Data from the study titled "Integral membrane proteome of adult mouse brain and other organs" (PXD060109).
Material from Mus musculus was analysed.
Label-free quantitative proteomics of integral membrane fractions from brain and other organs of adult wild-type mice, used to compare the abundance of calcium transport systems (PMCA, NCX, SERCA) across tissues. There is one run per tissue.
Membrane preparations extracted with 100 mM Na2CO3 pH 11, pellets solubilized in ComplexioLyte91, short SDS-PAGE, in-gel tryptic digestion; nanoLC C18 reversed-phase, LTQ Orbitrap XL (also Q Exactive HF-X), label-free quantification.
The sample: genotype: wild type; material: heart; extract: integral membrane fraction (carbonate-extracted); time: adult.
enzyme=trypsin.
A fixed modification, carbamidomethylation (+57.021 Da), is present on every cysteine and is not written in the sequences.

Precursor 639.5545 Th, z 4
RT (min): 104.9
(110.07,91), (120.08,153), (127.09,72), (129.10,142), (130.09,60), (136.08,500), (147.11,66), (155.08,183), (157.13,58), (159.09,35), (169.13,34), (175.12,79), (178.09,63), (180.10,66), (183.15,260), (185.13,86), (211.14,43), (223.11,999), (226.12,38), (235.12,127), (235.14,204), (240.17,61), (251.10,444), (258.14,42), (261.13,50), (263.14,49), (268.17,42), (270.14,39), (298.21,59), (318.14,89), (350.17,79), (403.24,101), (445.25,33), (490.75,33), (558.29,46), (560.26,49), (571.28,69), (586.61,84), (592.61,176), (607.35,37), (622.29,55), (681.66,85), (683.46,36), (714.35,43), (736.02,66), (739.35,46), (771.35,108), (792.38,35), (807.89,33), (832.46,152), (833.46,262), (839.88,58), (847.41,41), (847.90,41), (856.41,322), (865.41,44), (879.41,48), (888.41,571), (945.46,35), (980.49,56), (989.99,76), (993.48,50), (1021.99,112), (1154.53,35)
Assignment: SYVYGPIPHTFDRDWVAM(ox)QT(fo)K
Match confidence: 35%
What each peak is:
110.07	imm(H)
120.08	imm(F)
127.09	GP-CO internal
129.10	y1-H2O
130.09	y1-NH3
136.08	imm(Y)
147.11	y1
155.08	GP internal
159.09	imm(W)
183.15	PI-CO internal
211.14	PI internal
223.11	a2
235.12	PH internal
235.14	YV-CO internal
251.10	b2
258.14	y2-H2O
263.14	YV internal
268.17	GPI internal
318.14	YGP internal
350.17	b3
560.26	y13 3+
592.61	y14 3+
622.29	y5
681.66	y17 3+
736.02	y18 3+
739.35	y12-CH4SO 2+
771.35	y12 2+
807.89	y13-CH4SO 2+
839.88	y13 2+
856.41	y14-CH4SO 2+
879.41	y14-H2O 2+
888.41	y14 2+
989.99	y17-CH4SO 2+
993.48	y16 2+
1021.99	y17 2+